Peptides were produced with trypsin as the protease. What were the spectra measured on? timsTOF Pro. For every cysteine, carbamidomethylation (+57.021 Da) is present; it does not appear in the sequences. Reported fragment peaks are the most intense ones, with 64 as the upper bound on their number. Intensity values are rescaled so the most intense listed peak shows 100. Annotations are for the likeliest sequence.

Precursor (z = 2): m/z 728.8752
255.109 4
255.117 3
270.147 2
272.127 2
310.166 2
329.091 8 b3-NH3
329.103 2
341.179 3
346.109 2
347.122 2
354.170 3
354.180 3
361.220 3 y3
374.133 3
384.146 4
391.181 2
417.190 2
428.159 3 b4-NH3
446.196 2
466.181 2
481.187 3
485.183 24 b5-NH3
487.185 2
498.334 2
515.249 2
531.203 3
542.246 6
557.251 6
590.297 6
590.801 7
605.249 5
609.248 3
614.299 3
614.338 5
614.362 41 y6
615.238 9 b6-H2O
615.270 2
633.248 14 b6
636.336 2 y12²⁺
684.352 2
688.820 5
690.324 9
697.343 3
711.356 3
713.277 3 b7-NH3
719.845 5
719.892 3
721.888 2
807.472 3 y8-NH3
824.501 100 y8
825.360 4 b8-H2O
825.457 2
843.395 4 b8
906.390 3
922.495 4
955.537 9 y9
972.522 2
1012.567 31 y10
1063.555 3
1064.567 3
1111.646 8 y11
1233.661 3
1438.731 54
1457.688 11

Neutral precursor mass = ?
The expression (m/z − 1.00728) × 2 evaluates to 1455.736 Da.

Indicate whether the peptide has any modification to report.
No, none to report.

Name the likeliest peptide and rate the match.
QGCVGMPLPGVSVR
Assignment confidence: 99%
Alternatives: -

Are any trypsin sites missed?
None present.

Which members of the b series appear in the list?
b6 and b8.

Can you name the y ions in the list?
y3, y6, y8, y9, y10, y11 and y12.

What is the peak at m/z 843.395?
At m/z 843.395: b8, corresponding to the first 8 residues (QGCVGMPL), charge 1+.